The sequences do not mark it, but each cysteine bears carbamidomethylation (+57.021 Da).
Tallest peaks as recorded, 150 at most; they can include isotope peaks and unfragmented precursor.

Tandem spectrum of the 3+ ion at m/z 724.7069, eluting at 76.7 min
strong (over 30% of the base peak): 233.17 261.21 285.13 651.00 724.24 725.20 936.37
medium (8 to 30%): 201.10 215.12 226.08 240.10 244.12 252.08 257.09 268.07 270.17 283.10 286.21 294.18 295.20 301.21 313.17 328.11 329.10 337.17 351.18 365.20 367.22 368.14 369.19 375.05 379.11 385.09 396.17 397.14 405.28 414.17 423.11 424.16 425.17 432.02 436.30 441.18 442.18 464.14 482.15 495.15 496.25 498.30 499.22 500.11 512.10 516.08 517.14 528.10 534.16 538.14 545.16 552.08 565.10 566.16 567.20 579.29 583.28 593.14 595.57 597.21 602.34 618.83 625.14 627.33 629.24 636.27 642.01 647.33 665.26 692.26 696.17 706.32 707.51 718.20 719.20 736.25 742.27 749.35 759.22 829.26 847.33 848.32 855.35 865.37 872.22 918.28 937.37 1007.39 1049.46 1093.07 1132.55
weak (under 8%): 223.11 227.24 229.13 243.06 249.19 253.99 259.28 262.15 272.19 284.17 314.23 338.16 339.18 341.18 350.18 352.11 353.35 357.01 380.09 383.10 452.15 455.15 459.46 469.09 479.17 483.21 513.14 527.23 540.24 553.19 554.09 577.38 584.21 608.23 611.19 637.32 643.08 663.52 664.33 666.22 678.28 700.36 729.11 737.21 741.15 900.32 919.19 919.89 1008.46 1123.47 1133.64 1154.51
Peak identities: -
Matches: unidentified
Precursor neutral mass: 2171.099 Da

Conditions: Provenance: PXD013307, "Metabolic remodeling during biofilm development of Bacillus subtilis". Material from Bacillus subtilis subsp. subtilis NCIB 3610 = ATCC 6051 = DSM 10 was analysed. Conditions of this sample: strain: NCIB 3610; material: pellicle biofilm cells; time: 32 h. Cleavage enzyme: trypsin. The peptide ions were fragmented by HCD. The fragment scans are low resolution (about ±0.5 m/z).